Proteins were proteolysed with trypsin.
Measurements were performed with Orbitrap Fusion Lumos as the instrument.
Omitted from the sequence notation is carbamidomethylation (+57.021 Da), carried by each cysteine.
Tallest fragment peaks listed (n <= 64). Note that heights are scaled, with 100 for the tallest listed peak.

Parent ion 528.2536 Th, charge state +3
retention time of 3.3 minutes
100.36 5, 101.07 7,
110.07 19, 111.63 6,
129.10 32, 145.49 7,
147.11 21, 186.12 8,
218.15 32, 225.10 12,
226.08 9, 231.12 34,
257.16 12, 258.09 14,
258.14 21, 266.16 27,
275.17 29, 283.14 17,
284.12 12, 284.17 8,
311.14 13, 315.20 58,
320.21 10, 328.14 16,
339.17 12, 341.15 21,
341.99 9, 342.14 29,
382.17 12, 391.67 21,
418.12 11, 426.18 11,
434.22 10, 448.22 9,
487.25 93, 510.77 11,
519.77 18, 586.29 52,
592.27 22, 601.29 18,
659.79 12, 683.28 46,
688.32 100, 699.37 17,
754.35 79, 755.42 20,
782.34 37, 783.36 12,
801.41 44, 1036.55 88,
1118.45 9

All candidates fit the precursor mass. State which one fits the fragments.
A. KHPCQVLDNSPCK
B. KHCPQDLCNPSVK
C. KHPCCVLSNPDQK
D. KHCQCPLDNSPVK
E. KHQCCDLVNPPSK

C, i.e. KHPCCVLSNPDQK. Number of matched b and y ions: 2 for A, 3 for B, 12 for C, 3 for D and 2 for E.

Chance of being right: 0.99
Fragment ions: 688.32: y6, 487.25: y4, 754.35: a6, 683.28: b5, 801.41: y7, 782.34: b6, 129.10: y1-H2O, 275.17: y2, 342.14: b5^2, 266.16: b2, 391.67: b6^2, 258.14: y2-NH3, 341.15: int(PDQ), 147.11: y1, 110.07: immonium H, 601.29: y5, 258.09: int(PC), 257.16: y2-H2O, 418.12: int(PCC), 448.22: b7^2, 101.07: immonium Q